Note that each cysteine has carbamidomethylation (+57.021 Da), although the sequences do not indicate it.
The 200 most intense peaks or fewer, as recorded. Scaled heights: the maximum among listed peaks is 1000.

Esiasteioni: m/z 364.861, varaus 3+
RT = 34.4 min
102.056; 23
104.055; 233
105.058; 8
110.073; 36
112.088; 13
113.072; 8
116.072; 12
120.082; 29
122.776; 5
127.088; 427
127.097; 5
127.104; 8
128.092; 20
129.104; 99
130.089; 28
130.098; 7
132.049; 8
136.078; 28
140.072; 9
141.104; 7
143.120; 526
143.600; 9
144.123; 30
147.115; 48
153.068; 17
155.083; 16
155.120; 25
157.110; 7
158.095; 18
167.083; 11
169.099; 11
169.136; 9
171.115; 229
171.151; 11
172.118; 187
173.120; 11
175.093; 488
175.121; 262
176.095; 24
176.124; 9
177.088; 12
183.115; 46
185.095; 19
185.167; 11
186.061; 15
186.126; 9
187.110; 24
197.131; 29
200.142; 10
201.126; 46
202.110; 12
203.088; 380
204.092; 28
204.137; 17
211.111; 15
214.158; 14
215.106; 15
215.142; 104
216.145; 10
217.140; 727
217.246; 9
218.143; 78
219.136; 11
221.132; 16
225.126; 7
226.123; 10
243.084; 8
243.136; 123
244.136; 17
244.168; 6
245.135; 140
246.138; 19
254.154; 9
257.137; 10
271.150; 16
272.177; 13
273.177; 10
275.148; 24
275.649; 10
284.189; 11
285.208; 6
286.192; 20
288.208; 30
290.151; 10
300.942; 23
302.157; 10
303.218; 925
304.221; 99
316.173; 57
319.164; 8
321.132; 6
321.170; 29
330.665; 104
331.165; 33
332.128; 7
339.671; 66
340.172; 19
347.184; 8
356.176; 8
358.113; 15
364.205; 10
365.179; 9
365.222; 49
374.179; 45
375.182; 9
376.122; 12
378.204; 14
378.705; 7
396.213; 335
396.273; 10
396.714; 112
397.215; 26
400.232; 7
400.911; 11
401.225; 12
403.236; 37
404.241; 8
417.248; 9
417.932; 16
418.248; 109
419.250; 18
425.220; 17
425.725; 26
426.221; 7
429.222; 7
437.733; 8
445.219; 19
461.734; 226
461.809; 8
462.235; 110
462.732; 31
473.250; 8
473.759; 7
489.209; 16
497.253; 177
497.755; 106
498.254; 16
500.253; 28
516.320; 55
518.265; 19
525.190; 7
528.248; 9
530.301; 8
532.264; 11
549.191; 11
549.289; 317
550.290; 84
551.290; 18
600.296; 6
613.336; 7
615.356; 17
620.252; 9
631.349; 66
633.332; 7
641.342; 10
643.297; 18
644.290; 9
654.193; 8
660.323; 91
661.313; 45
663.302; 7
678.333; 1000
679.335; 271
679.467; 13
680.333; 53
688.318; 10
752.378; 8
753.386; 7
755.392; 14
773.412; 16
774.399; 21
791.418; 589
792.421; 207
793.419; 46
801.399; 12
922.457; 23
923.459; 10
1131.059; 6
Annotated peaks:
- 102.056: immonium E
- 104.055: immonium M
- 105.058: immonium M 13C
- 112.088: immonium R-NH3
- 143.120: a_2
- 143.600: y_2-NH3++
- 144.123: a_2 13C
- 157.110: y_1-H2O
- 158.095: y_1-NH3
- 171.115: b_2
- 175.093: int. AM-CO
- 175.121: y_1
- 176.095: int. AM-CO 13C
- 176.124: y_1 13C
- 203.088: int. AM
- 204.092: int. AM 13C
- 215.142: int. IE-CO
- 216.145: int. IE-CO 13C
- 217.140: int. MI-CO
- 218.143: int. MI-CO 13C
- 225.126: int. IE-H2O
- 243.136: int. IE
- 245.135: int. MI
- 246.138: int. MI 13C
- 275.148: y_4++
- 275.649: y_4++ 13C
- 285.208: y_2-H2O
- 286.192: y_2-NH3
- 302.157: b_3
- 303.218: y_2
- 304.221: y_2 13C
- 316.173: int. AMI
- 330.665: y_5-H2O++
- 331.165: y_5-H2O++ 13C
- 339.671: y_5++
- 340.172: y_5++ 13C
- 358.113: int. EMD-H2O
- 374.179: int. MIE
- 375.182: int. MIE 13C
- 376.122: int. EMD
- 396.213: y_6++
- 396.714: y_6++ 13C
- 397.215: y_6++ 13C2
- 400.232: y_3-H2O
- 418.248: y_3
- 419.250: y_3 13C
- 445.219: int. AMIE
- 461.734: y_7++
- 462.235: y_7++ 13C
- 462.732: y_7++ 13C2
- 489.209: int. IEMD
- 497.253: y_8++
- 497.755: y_8++ 13C
- 498.254: y_8++ 13C2
- 532.264: y_4-NH3
- 549.289: y_4
- 550.290: y_4 13C
- 551.290: y_4 13C2
- 660.323: y_5-H2O
- 678.333: y_5
- 679.335: y_5 13C
- 680.333: y_5 13C2
- 773.412: y_6-H2O
- 774.399: y_6-NH3
- 791.418: y_6
- 792.421: y_6 13C
- 793.419: y_6 13C2
- 922.457: y_7
- 923.459: y_7 13C
Suggested sequence: VAMIEMDKR - high
Modifications: none | Elemental formula: C45H81N13O14S2 | Theoretical neutral mass: 1091.5467 Da | Share of listed intensity explained: 79% | Cleavages seen: 8 of 8 | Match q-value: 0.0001 | Species: Carnobacterium divergens | Precursor neutral mass: 1091.561 Da

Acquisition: Recorded for this sample: material: bacterial cells; medium: meat simulation medium; time: exponential growth phase. The proteins underwent trypsin digestion. How were the spectra acquired? On Q Exactive HF-X, using HCD.